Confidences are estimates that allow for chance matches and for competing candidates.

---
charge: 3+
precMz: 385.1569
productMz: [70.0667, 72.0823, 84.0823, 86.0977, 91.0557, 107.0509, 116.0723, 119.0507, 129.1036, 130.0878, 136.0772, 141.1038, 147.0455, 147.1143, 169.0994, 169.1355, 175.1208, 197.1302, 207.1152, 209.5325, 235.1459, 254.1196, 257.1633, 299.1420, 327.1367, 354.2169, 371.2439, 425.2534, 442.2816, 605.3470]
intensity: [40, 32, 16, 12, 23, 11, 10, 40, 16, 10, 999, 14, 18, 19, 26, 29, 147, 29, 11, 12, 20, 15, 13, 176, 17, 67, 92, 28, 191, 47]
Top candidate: unknown
Neutral mass: 1152.449 Da

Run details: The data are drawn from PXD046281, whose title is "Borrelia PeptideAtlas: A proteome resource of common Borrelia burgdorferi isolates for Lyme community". The sample under study is from Borreliella burgdorferi. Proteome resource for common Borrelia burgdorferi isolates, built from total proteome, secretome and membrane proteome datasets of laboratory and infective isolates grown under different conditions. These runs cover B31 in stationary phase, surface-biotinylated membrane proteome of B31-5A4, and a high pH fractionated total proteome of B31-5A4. Conditions of this sample: strain: B31; time: stationary phase; method: Q Exactive.